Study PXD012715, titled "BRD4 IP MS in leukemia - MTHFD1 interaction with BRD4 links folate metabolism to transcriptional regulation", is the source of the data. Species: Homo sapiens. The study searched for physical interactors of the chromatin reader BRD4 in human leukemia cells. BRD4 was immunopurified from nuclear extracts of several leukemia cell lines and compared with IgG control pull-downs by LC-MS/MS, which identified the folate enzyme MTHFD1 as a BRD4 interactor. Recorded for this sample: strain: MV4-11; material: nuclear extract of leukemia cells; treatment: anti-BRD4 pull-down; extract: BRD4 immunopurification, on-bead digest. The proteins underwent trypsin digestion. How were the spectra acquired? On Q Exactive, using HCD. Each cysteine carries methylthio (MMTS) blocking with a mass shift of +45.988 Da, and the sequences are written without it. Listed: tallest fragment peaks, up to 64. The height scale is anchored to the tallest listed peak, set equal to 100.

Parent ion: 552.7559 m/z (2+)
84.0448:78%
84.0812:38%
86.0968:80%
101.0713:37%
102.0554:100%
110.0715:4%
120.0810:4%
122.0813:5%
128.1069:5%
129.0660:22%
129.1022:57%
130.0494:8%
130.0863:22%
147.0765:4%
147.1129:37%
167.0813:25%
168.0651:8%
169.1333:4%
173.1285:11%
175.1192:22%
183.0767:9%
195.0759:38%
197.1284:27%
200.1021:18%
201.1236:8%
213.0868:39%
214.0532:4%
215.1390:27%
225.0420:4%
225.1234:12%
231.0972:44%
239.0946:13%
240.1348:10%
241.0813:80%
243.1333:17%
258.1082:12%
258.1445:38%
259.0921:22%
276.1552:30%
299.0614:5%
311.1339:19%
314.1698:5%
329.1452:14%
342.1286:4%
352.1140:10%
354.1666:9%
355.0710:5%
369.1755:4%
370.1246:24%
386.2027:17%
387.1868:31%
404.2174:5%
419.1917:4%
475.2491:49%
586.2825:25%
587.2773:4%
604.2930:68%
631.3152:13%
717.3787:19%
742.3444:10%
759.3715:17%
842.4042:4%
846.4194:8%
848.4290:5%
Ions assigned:
m/z 147.1129: y1 +K
m/z 276.1552: y2 +E
m/z 404.2174: y3 +Q
m/z 475.2491: y4 +A
m/z 604.2930: y5 +E
m/z 717.3787: y6 +I
m/z 846.4194: y7 +E
m/z 259.0921: b2 +EE
m/z 129.1022: y1-H2O
m/z 130.0863: y1-NH3
m/z 258.1445: y2-H2O
m/z 386.2027: y3-H2O
m/z 387.1868: y3-NH3
m/z 586.2825: y5-H2O
m/z 241.0813: b2-H2O
m/z 370.1246: b3-H2O
m/z 102.0554: a1
m/z 231.0972: a2
m/z 200.1021: internal AQ
m/z 215.1390: internal EI-CO
m/z 225.1234: internal EI-H2O
m/z 243.1333: internal EI
m/z 258.1082: internal QE
m/z 311.1339: internal EAQ-H2O
m/z 314.1698: internal IEA
m/z 329.1452: internal EAQ
m/z 84.0448: Imm-E-H2O
m/z 84.0812: Imm-K-NH3
m/z 86.0968: Imm-L/I
m/z 101.0713: Imm-Q
Peptide: EEEIEAQEK [almost certain]
Modifications: none; Elemental formula: C45H73N11O21; Theoretical neutral mass: 1103.4982 Da; From protein: DnaJ homolog subfamily C member 8 (DNAJC8, O75937); Position in protein: 193-201; Residues the ladder does not order: none